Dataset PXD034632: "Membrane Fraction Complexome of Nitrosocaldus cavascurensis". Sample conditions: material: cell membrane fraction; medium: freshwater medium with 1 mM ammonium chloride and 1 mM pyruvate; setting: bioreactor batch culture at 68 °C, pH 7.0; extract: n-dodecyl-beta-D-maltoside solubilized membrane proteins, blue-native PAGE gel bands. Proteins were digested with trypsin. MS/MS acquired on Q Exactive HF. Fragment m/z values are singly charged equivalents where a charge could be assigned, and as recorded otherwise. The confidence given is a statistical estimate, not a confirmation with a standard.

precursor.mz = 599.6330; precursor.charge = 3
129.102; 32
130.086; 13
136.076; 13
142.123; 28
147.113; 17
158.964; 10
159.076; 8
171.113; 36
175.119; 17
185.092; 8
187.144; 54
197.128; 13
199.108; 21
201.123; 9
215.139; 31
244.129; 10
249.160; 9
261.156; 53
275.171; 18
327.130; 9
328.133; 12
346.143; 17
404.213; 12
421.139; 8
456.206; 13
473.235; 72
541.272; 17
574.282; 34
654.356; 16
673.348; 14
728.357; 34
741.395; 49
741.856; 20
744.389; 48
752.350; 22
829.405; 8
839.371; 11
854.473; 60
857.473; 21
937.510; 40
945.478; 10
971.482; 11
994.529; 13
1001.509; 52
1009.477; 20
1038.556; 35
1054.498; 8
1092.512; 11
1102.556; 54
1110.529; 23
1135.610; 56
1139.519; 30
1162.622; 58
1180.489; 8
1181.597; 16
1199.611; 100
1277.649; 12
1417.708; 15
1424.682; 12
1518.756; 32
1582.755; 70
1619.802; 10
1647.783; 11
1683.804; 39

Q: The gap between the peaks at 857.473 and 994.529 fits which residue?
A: That is a gap of 137.056, so it matches histidine (H) (residue mass 137.059).

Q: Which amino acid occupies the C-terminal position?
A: Lysine, i.e. K.

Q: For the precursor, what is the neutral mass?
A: From (m/z − 1.00728) × 3 we get 1795.877 Da.

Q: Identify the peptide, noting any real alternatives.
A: ITTGM(ox)DPAHIAVTPDNK (prob. 99%)

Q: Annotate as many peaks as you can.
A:
mz,ion
473.235,y4
1582.755,y15
1162.622,y11
187.144,a2
261.156,y2
744.389,y7
1683.804,y16
574.282,y5
1518.756,y15-CH4SO
129.102,y1-H2O
215.139,b2
857.473,y8
147.113,y1
1417.708,y14-CH4SO
673.348,y6
994.529,y9
130.086,y1-NH3
456.206,y4-NH3
197.128,b2-H2O
1424.682,y13
1277.649,y12
1619.802,y16-CH4SO
244.129,y2-NH3
327.130,int. PDN
421.139,int. TGM(ox)D

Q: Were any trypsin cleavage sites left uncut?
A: No site was missed.

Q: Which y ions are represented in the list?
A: y1, y2, y4, y5, y6, y7, y8, y9, y11, y12, y13, y15 and y16.